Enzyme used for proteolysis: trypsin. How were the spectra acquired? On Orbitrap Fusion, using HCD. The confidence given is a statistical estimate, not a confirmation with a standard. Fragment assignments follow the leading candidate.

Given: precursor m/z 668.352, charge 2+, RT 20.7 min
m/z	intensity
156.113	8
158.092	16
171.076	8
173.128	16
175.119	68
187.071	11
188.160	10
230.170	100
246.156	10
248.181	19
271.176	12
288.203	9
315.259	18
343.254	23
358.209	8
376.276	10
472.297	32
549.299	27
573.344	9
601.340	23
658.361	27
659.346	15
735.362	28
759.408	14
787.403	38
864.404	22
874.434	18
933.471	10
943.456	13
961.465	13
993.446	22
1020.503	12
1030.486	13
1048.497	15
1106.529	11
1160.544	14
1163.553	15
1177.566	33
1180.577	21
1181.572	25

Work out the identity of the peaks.
ion	m/z
y1	175.119
y2	288.203
y5	549.299
y7	735.362
y8	864.404
y9	993.446
b1	343.254
b2	472.297
b3	601.340
b4	658.361
b5	787.403
b6	874.434
b7	961.465
b8	1048.497
y1-NH3	158.092
y2-NH3	271.176
y3-NH3	358.209
b7-H2O	943.456
b8-H2O	1030.486
a1	315.259
a3	573.344
a5	759.408
a7	933.471
a8	1020.503
precursor-H2O²⁺	659.346
internal EG	187.071
whole tag	230.170

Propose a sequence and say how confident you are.
(+229.16)-LEEGESSSLR - high, 99%

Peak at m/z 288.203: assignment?
You are looking at y2 at m/z 288.203, which corresponds to the last 2 residues (LR), charge 1+.

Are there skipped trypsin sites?
None present.

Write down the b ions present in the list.
b1, b2, b3, b4, b5, b6, b7 and b8.

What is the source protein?
Conserved oligomeric Golgi complex subunit 3 (Cog3, A0ABK0LEZ8), residues 586 to 595 (shared; other genes: 1).